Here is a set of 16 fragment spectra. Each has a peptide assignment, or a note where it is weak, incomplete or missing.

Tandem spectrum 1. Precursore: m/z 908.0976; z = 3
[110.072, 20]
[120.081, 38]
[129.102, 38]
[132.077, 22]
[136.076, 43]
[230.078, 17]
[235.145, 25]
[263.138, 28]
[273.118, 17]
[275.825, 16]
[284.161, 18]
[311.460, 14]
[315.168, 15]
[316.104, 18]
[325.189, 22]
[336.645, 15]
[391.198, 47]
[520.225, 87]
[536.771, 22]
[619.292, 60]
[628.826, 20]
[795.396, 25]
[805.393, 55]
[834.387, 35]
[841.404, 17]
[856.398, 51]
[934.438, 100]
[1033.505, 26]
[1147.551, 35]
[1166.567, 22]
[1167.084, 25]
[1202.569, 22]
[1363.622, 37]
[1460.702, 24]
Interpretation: VYQPVSC(+57.02)PLSDLSENVESVVN(+0.98)EEK - strong, 85%
Peak labels: [(129.102, "y1-H2O"), (136.076, "imm. Y"), (235.145, "a2"), (263.138, "b2"), (284.161, "PVS internal"), (325.189, "QPV internal"), (391.198, "b3"), (520.225, "y4"), (619.292, "y5"), (805.393, "y7"), (834.387, "b7"), (934.438, "y8"), (1033.505, "y9"), (1147.551, "y10"), (1363.622, "y12")]

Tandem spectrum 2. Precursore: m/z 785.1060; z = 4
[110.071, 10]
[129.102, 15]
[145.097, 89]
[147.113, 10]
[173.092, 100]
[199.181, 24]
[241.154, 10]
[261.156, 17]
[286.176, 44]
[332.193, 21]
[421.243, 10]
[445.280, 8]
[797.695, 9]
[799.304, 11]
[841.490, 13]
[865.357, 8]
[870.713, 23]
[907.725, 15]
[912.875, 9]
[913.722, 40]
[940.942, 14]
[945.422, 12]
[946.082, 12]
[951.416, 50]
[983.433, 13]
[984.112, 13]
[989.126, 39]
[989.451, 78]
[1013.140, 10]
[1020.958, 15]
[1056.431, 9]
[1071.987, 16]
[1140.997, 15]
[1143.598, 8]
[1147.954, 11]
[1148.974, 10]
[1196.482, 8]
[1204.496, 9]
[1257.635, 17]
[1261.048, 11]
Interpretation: TALLESDEHTC(+57.02)PTC(+57.02)HQN(+0.98)DVSPDALIANK - moderate, 80%
Peak labels: [(110.071, "imm. H"), (129.102, "y1-H2O"), (145.097, "a2"), (147.113, "y1"), (173.092, "b2"), (261.156, "y2"), (286.176, "b3"), (332.193, "y3"), (421.243, "y8 2+"), (445.280, "y4"), (870.713, "y23 3+"), (913.722, "y24 3+"), (940.942, "y17 2+"), (951.416, "y25 3+"), (1020.958, "y18 2+"), (1148.974, "b20 2+"), (1257.635, "y12")]

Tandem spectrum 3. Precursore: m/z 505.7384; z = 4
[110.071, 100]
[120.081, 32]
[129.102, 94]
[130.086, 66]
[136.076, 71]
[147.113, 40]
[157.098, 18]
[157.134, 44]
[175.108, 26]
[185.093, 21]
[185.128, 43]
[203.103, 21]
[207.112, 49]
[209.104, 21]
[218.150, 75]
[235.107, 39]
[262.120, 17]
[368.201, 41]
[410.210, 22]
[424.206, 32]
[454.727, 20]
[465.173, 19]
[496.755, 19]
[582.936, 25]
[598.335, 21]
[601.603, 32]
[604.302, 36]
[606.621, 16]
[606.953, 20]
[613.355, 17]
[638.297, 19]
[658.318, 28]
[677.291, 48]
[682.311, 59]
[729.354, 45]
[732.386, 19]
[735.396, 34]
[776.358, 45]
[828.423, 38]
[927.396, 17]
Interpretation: TTAHELGHVFNMPHDDAK - strong, 90%
Peak labels: [(110.071, "imm. H"), (120.081, "imm. F"), (129.102, "y1-H2O"), (130.086, "y1-NH3"), (147.113, "y1"), (175.108, "a2"), (185.093, "b2-H2O"), (203.103, "b2"), (209.104, "AH internal"), (218.150, "y2"), (262.120, "FN internal"), (424.206, "b8 2+"), (465.173, "PHDD internal"), (582.936, "y15 3+"), (601.603, "b16 3+"), (604.302, "b11 2+"), (606.621, "y16 3+"), (606.953, "y16 3+ isotope"), (682.311, "y6"), (927.396, "y8")]

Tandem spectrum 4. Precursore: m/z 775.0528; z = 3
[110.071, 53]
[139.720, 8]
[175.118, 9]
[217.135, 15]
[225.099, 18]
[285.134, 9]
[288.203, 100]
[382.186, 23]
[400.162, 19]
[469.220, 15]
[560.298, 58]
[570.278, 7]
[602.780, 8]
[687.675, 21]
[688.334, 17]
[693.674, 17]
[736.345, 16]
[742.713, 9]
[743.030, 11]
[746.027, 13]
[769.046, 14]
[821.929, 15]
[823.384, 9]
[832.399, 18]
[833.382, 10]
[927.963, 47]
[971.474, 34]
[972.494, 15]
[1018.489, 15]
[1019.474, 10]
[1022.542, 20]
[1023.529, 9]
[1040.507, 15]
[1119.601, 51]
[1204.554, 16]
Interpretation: PFHSPDLSWHPPHQGLSDIR - strong, 90%
Peak labels: [(110.071, "imm. H"), (175.118, "y1"), (217.135, "a2"), (225.099, "HS internal"), (285.134, "FH internal"), (288.203, "y2"), (382.186, "b3"), (469.220, "b4"), (560.298, "y10 2+"), (602.780, "b10 2+"), (693.674, "y18 3+"), (736.345, "PDLSWH internal"), (769.046, "precursor-H2O 3+"), (821.929, "y14 2+"), (823.384, "b14-H2O 2+"), (832.399, "b14 2+"), (927.963, "y16 2+"), (971.474, "y17 2+"), (1018.489, "b18 2+"), (1022.542, "y9"), (1119.601, "y10"), (1204.554, "b10")]

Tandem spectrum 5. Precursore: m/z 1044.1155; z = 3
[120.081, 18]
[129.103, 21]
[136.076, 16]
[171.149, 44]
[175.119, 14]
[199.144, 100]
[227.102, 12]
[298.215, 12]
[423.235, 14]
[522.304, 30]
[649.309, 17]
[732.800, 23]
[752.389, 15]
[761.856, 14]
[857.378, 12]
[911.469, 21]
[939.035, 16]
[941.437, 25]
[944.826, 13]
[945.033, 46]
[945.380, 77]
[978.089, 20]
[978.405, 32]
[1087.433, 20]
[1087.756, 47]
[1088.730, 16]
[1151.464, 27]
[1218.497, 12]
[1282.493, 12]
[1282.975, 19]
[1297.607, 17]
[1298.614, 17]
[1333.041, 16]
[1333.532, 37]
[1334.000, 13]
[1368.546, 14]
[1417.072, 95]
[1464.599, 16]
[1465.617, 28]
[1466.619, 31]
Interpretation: VVVPATEEEAEVDEFPTDGEMSAQEEDR plus a sodium ion in place of a proton (+21.982 Da), site not determined - weak, 40%
Peak labels: [(120.081, "imm. F"), (171.149, "a2"), (175.119, "y1"), (199.144, "b2"), (298.215, "b3"), (732.800, "y13 2+"), (1151.464, "y10"), (1282.493, "y22 2+"), (1333.041, "y23 2+"), (1333.532, "y23 2+ isotope"), (1368.546, "y24 2+"), (1417.072, "y25 2+"), (1464.599, "y13"), (1466.619, "y26 2+")]

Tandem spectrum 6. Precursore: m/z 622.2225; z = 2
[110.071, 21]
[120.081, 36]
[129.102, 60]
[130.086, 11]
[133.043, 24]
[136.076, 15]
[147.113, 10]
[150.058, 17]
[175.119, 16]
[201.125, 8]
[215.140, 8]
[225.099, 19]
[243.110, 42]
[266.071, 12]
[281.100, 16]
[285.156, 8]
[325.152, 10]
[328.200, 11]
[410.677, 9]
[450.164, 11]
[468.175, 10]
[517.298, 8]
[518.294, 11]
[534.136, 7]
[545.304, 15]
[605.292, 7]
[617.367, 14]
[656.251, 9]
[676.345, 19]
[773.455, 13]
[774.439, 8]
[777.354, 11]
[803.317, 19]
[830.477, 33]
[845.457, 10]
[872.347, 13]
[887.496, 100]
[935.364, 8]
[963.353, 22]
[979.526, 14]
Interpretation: TC(+57.02)HAEGFC(+57.02)MM - moderate, 80%
Peak labels: [(110.071, "imm. H"), (120.081, "imm. F"), (133.043, "imm. C(cam)"), (150.058, "y1"), (281.100, "y2"), (656.251, "b6"), (803.317, "b7"), (963.353, "b8")]

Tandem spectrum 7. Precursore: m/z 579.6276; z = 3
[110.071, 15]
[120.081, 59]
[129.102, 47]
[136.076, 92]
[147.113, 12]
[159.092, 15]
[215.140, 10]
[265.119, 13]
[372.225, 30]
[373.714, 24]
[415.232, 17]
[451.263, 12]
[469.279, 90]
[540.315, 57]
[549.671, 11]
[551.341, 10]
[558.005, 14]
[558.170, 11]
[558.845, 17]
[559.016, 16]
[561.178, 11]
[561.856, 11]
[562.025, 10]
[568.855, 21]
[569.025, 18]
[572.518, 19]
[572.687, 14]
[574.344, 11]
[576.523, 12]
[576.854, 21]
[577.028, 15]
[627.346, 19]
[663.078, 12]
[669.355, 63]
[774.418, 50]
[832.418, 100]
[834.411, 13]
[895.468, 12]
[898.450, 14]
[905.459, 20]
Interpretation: VKN(+0.98)GLNFMYEAPPGAK - moderate, 75% / VKNGLN(+0.98)FMYEAPPGAK - very weak, 20%
Peak labels (top candidate): [(120.081, "imm. F"), (129.102, "y1-H2O"), (136.076, "imm. Y"), (147.113, "y1"), (372.225, "y4"), (469.279, "y5"), (540.315, "y6"), (627.346, "b6"), (669.355, "y7"), (774.418, "b7"), (832.418, "y8"), (905.459, "b8")]

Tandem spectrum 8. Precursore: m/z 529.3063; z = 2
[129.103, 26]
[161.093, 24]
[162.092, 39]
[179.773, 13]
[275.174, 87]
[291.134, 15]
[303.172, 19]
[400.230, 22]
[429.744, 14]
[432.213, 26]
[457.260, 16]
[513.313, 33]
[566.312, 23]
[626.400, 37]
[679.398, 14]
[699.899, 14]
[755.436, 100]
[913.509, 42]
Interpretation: (+26.02)-IYEILPQR - strong, 90%
Peak labels: [(275.174, "a2"), (303.172, "b2"), (400.230, "y3"), (432.213, "b3"), (513.313, "y4"), (626.400, "y5"), (755.436, "b6")]

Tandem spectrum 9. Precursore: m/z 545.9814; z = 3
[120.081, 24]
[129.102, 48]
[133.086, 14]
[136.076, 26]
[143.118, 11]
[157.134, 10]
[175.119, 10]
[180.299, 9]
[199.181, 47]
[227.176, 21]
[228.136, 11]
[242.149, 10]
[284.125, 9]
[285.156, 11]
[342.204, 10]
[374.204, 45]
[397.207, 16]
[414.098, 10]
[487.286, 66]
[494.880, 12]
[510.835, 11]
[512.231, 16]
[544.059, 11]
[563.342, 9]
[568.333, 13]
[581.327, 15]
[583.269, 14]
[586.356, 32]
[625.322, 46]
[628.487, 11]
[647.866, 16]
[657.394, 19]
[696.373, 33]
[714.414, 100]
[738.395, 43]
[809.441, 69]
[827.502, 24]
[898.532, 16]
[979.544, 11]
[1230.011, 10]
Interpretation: ILDPEGLALGAVIAS(-18.01)SK - weak, 45% / ILDPEGLALGAVIASS(-18.01)K - weak, 45%
Peak labels (top candidate): [(129.102, "y1-H2O"), (199.181, "a2"), (227.176, "b2"), (228.136, "GAV internal"), (242.149, "GLA internal"), (284.125, "PEG internal"), (285.156, "y3-H2O"), (342.204, "b3"), (374.204, "y4"), (397.207, "PEGL internal"), (487.286, "y5"), (581.327, "PEGLAL internal"), (586.356, "y6"), (625.322, "b6"), (647.866, "y14 2+"), (657.394, "y7"), (696.373, "y15-H2O 2+"), (714.414, "y8"), (738.395, "b7"), (809.441, "b8"), (827.502, "y9"), (898.532, "y10"), (979.544, "b10")]

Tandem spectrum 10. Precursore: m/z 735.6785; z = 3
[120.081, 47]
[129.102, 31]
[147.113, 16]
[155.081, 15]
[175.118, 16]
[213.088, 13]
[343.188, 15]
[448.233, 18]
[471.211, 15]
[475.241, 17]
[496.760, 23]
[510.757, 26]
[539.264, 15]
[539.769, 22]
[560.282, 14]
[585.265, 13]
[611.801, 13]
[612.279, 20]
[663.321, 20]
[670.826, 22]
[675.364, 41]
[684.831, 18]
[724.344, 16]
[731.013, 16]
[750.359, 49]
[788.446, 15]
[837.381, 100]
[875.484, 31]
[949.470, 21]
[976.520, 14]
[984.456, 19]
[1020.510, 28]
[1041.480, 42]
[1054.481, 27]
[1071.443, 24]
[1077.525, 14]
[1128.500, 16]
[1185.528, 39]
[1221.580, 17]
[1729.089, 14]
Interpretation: PGC(+57.02)RPPLGGGAGSGFSSSQSWR - very strong, 99%
Peak labels: [(120.081, "imm. F"), (155.081, "b2"), (175.118, "y1"), (343.188, "y2-H2O"), (448.233, "y3"), (471.211, "b4"), (475.241, "b10 2+"), (510.757, "b11 2+"), (539.264, "b12 2+"), (663.321, "y5"), (684.831, "b15 2+"), (750.359, "y6"), (837.381, "y7"), (949.470, "b10"), (984.456, "y8"), (1020.510, "b11"), (1041.480, "y9"), (1054.481, "y21 2+"), (1077.525, "b12"), (1128.500, "y10"), (1185.528, "y11"), (1221.580, "b14")]

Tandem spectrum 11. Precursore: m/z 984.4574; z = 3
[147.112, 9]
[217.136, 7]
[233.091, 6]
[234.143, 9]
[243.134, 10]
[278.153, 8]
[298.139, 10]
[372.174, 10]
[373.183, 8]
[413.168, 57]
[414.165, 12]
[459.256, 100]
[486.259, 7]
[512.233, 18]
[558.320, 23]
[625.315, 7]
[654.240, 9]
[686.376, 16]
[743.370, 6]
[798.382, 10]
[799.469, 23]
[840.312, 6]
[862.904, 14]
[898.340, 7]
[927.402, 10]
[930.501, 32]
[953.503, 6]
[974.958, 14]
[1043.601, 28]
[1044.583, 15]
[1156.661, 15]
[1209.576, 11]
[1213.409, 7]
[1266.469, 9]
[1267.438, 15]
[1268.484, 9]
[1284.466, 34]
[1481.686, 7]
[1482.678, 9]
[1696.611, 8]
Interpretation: TMEEYNN(+0.98)DNTAPAEDVIIMIQVPQSK - very weak, 35% / TMEEYN(+0.98)NDNTAPAEDVIIMIQVPQSK - very weak, 30% / TMEEYNNDN(+0.98)TAPAEDVIIMIQVPQSK - very weak, 30%
Peak labels (top candidate): [(147.112, "y1"), (233.091, "b2"), (234.143, "y2"), (298.139, "PAE internal"), (459.256, "y4"), (512.233, "PAEDV internal"), (558.320, "y5"), (625.315, "PAEDVI internal"), (654.240, "b5"), (686.376, "y6"), (799.469, "y7"), (930.501, "y8"), (1043.601, "y9"), (1156.661, "y10"), (1213.409, "b10"), (1266.469, "b11-H2O"), (1267.438, "b11-NH3"), (1284.466, "b11"), (1696.611, "b15")]

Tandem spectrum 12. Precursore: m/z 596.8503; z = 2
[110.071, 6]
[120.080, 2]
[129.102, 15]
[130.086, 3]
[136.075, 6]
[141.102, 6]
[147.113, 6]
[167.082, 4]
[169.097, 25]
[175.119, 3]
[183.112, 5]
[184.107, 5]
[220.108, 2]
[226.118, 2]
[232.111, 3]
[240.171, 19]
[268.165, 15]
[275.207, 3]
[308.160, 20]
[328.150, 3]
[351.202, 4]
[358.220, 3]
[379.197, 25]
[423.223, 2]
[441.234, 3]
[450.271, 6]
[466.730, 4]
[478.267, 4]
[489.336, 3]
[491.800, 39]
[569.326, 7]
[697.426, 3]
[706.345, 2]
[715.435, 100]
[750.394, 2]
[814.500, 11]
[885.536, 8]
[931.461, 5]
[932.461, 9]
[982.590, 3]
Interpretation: (-18.01)-EVPAVPETLKK - moderate, 75%
Peak labels: [(129.102, "y1-H2O"), (130.086, "y1-NH3"), (141.102, "PA-CO internal"), (147.113, "y1"), (169.097, "PA internal"), (183.112, "a2"), (268.165, "VPA internal"), (275.207, "y2"), (308.160, "b3"), (328.150, "PET internal"), (351.202, "a4"), (358.220, "y6 2+"), (379.197, "b4"), (441.234, "PETL internal"), (450.271, "a5"), (478.267, "b5"), (489.336, "y4"), (491.800, "y9 2+"), (569.326, "PETLK internal"), (697.426, "y6-H2O"), (715.435, "y6"), (814.500, "y7"), (885.536, "y8"), (982.590, "y9")]

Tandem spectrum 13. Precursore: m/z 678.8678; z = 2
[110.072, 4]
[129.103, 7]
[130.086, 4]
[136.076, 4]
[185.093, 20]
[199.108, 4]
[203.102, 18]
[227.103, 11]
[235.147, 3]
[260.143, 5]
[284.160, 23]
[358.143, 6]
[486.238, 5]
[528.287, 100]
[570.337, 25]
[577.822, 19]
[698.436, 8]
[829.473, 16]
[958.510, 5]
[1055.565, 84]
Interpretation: TTVPEMKPQGLR - very strong, 99%
Peak labels: [(185.093, "b2-H2O"), (199.108, "PE-CO internal"), (203.102, "b2"), (227.103, "PE internal"), (260.143, "MK internal"), (284.160, "b3-H2O"), (358.143, "PEM internal"), (486.238, "PEMK internal"), (528.287, "y9 2+"), (570.337, "y5"), (577.822, "y10 2+"), (698.436, "y6"), (829.473, "y7"), (958.510, "y8"), (1055.565, "y9")]

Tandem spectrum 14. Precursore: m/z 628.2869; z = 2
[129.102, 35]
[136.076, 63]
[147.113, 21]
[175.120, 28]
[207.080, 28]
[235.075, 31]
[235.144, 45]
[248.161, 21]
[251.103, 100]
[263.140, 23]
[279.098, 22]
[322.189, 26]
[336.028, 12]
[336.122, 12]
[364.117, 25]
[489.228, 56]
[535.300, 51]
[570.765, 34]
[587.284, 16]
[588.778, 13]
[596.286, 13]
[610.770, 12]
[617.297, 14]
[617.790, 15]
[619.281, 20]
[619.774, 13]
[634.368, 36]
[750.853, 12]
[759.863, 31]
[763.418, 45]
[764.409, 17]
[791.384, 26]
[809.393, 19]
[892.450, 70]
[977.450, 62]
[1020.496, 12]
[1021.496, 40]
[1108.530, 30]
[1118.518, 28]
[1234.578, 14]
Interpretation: M(+15.99)SQ(+0.98)EEVNVFR - very strong, 99%
Peak labels: [(175.120, "y1"), (207.080, "a2"), (235.075, "b2"), (322.189, "y2"), (336.122, "a3"), (364.117, "b3"), (535.300, "y4"), (596.286, "precursor-CH4SO 2+"), (619.281, "precursor-H2O 2+"), (619.774, "precursor-NH3 2+"), (634.368, "y5"), (763.418, "y6"), (892.450, "y7"), (1021.496, "y8"), (1108.530, "y9")]

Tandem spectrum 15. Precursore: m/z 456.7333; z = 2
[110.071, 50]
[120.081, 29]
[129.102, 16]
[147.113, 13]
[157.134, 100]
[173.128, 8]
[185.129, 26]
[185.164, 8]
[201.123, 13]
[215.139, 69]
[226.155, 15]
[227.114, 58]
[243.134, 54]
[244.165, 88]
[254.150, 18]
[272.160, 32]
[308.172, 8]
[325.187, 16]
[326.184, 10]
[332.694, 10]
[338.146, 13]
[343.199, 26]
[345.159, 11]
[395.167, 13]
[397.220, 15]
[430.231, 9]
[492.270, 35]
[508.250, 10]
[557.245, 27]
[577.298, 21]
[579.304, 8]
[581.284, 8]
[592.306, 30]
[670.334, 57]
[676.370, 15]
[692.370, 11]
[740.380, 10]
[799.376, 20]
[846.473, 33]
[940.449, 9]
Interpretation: LELC(+57.02)AVHA - very strong, 99%
Peak labels: [(110.071, "imm. H"), (215.139, "a2"), (227.114, "y2"), (243.134, "b2"), (308.172, "y3-H2O"), (326.184, "y3"), (345.159, "LC(+57.02)A internal"), (397.220, "y4"), (557.245, "y5"), (670.334, "y6"), (799.376, "y7")]

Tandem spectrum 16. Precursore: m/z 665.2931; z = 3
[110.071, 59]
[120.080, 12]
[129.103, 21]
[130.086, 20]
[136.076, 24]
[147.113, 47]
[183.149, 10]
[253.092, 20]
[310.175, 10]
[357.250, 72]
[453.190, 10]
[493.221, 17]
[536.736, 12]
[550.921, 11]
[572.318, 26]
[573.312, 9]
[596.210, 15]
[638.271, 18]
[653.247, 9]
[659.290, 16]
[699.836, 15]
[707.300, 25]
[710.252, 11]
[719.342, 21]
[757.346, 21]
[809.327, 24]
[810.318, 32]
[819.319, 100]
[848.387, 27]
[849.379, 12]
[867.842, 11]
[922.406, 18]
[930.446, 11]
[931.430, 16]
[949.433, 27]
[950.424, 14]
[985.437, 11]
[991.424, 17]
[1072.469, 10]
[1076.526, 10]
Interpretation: C(+39.99)LSHDGGVLSHESC(+57.02)DPLK - moderate, 70%
Peak labels: [(110.071, "imm. H"), (129.103, "y1-H2O"), (130.086, "y1-NH3"), (147.113, "y1"), (253.092, "HD internal"), (357.250, "y3"), (493.221, "y8 2+"), (536.736, "y9 2+"), (550.921, "y15 3+"), (596.210, "b5"), (638.271, "b12 2+"), (659.290, "precursor-H2O 3+"), (699.836, "y13 2+"), (710.252, "b7"), (719.342, "y6"), (757.346, "y14 2+"), (809.327, "b8"), (810.318, "b15-H2O 2+"), (819.319, "b15 2+"), (848.387, "y7"), (867.842, "b16 2+"), (922.406, "b9"), (985.437, "y8"), (991.424, "b10-H2O"), (1072.469, "y9")]

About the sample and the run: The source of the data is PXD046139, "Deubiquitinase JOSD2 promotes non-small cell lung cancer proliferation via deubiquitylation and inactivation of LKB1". Source organism: Homo sapiens. Sample conditions: material: cell lysate affinity pull-down. Digestion: trypsin. For these measurements the instrument was Q Exactive Plus and fragmentation was done by HCD.